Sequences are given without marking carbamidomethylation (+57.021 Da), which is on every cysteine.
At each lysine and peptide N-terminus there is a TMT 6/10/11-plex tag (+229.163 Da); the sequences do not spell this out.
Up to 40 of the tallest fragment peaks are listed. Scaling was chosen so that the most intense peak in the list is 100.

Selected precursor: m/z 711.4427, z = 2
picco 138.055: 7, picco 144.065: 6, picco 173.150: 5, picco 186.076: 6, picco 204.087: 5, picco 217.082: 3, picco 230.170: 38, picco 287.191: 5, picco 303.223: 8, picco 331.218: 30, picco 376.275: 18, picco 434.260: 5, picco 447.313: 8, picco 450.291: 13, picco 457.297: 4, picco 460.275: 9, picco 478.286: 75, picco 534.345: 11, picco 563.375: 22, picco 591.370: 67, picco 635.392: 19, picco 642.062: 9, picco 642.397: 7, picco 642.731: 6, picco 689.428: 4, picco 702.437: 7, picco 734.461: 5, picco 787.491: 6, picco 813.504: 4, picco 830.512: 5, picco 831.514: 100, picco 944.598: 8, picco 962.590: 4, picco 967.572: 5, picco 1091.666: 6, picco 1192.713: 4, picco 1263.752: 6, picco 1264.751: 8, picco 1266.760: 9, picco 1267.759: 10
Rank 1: TFIPVTSAK
ID confidence: very strong, 99%
Elemental formula: C61[13C]8H114N12[15N]2O17; Theoretical neutral mass: 1420.8695 Da; Error: +0.9 ppm; Bond coverage: 8 of 8; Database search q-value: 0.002; From protein: CD44 antigen (CD44, P16070); Precursor neutral mass: 1420.871 Da
Peaks accounted for:
376.275	y1+ +K
447.313	y2+ +A
534.345	y3+ +S
635.392	y4+ +T
734.461	y5+ +V
831.514	y6+ +P
944.598	y7+ +I
1091.666	y8+ +F
331.218	b1+ +T
478.286	b2+ +F
591.370	b3+ +I
787.491	b5+ +PV
813.504	y6-H2O+
460.275	b2-H2O+
303.223	a1+
450.291	a2+
563.375	a3+
702.437	prec-H2O++
230.170	whole tag

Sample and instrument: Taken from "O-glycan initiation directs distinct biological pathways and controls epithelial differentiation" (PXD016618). The origin of the sample is Homo sapiens. Experimental condition: run type: fraction series; strain: HaCaT; material: keratinocyte cell line; extract: Jacalin lectin enriched desialylated O-glycopeptides; method: TMT10plex, Orbitrap Fusion, HCD/ETD; mixed conditions: wild type, GALNT1 knockout, GALNT2 knockout, GALNT3 knockout (three clones each); fraction: high pH fraction 7. Cleavage enzyme: trypsin.